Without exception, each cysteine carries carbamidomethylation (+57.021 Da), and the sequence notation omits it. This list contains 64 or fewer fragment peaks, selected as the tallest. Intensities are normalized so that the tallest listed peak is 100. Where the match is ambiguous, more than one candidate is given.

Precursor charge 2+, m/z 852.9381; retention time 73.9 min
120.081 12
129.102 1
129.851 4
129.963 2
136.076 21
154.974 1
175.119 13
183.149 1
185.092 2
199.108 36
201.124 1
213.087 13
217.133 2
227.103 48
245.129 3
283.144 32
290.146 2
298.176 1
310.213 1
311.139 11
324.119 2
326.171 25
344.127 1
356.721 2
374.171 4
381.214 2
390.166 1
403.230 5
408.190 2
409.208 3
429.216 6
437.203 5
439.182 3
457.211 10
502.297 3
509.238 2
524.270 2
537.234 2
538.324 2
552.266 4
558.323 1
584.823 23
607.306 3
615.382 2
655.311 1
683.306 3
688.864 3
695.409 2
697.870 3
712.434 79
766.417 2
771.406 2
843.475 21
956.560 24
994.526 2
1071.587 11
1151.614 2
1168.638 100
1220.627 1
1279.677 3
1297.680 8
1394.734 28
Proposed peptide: YFPEPDLMPLVIDR, 99%
PTMs: none
Formula: C80H121N17O22S
Monoisotopic mass: 1703.8593 Da
Precursor mass error: +1.4 ppm
Bonds covered: 13 of 13
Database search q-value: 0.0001
Protein match: Aspartyl/glutamyl-tRNA(Asn/Gln) amidotransferase subunit B (gatB, A0A857DJY0)
Residues: 279-292
Precursor neutral mass: 1703.862 Da
Marked peaks: 1168.64 y10, 712.43 y6, 227.10 int(PE), 199.11 int(PE-CO), 283.14 a2, 1394.73 y12, 326.17 int(PDL), 956.56 y8, 584.82 y10++, 136.08 immonium Y, 843.48 y7, 213.09 int(PD), 175.12 y1, 120.08 immonium F, 311.14 b2, 1071.59 y9, 457.21 int(PDLM), 1297.68 y11, 403.23 y3, 552.27 int(PEPDL), 374.17 int(FPE), 683.31 int(PEPDLM), 688.86 y12-H2O++, 439.18 int(PEPD), 1279.68 y11-H2O, 502.30 y4, 697.87 y12++, 245.13 int(FP), 771.41 y13++, 185.09 int(PD-CO), 615.38 y5, 695.41 y6-NH3, 509.24 a4, 538.32 int(PLVID), 290.15 y2, 408.19 b3, 217.13 int(FP-CO), 537.23 b4, 1151.61 y10-NH3, 310.21 int(PLV)

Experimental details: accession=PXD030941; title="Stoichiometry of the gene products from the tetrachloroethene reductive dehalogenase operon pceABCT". Taxonomy: Dehalobacter restrictus. Enzyme: trypsin. Instrument used: Orbitrap Exploris 480. Fragmentation used: HCD.